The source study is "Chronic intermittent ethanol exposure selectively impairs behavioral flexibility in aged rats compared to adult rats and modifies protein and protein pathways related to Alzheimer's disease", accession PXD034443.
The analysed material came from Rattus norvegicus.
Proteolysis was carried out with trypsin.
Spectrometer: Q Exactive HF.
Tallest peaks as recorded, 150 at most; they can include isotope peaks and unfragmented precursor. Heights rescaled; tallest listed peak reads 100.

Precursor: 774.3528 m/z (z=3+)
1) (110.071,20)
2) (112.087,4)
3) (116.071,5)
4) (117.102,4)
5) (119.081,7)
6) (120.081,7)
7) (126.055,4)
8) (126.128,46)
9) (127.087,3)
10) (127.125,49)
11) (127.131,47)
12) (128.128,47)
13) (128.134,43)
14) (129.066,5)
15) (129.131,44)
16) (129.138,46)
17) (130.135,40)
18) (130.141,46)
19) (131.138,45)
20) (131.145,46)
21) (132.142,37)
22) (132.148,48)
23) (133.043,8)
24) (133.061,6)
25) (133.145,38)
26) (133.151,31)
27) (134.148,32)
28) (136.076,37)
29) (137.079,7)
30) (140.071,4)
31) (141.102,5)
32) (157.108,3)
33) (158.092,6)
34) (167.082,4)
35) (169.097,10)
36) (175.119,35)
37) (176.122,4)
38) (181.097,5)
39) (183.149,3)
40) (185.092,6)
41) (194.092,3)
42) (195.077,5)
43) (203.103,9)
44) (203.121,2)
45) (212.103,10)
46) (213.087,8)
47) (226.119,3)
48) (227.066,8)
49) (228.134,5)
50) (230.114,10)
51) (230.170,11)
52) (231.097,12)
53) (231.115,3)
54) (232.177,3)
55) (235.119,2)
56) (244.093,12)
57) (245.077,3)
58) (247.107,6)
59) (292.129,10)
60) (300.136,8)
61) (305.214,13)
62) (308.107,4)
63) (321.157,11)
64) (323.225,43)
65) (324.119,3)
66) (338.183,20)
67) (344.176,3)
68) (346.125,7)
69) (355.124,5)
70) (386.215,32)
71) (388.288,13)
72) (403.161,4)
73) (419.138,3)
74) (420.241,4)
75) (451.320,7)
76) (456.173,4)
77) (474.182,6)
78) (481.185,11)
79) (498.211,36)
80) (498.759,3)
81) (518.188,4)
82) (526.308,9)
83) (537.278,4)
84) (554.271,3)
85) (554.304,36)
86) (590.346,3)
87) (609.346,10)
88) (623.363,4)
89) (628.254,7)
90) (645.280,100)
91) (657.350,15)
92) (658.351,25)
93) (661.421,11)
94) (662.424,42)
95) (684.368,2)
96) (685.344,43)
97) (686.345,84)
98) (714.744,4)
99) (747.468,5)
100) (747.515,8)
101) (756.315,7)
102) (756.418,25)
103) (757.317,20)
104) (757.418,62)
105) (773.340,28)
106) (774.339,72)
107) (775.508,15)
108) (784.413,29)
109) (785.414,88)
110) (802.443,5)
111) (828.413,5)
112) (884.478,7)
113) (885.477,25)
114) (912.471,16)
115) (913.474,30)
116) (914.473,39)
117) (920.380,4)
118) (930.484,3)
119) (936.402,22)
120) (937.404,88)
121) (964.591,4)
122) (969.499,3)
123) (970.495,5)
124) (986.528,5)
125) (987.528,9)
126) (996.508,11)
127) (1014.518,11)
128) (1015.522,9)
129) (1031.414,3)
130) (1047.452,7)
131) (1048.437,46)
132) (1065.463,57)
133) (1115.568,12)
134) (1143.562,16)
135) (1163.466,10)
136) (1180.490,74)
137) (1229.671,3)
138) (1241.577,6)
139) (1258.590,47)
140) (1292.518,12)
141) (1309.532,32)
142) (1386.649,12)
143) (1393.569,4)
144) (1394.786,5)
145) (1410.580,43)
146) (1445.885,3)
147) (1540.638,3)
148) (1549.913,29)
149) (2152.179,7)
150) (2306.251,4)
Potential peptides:
#1 TQRPAMVQTEDQYQFC[Carbamidomethyl]YR | confident
Modified residues: carbamidomethylation on C16
Formula: C99H149N29O32S2
Monoisotopic mass: 2320.0365 Da
Cleavages seen: 11 of 17
Precursor neutral mass: 2320.037 Da
Marked peaks:
immonium R-NH3	112.087
immonium F	120.081
reporter	126.128
reporter	127.125
reporter	127.131
reporter	128.128
reporter	128.134
reporter	129.131
reporter	129.138
reporter	130.135
reporter	130.141
reporter	131.138
reporter	131.145
reporter	132.142
reporter	132.148
immonium C(cam)	133.043
reporter	133.145
reporter	133.151
reporter	134.148
immonium Y	136.076
immonium Y iso1	137.079
y1-H2O	157.108
y1-NH3	158.092
y1	175.119
y1 iso1	176.122
b2-H2O	212.103
b2-NH3	213.087
b2	230.114
b2 iso1	231.115
PAM internal	300.136
y2-NH3	321.157
y2	338.183
TED internal	346.125
b3	386.215
QTED internal	474.182
y3-NH3	481.185
y3	498.211
a5	526.308
b5-NH3	537.278
b5	554.304
y4-NH3	628.254
y4	645.280
a6	657.350
b6	685.344
y5-NH3	756.315
a7	756.418
b7	784.413
a8	884.478
b8	912.471
y6	936.402
b17-NH3²⁺	1065.463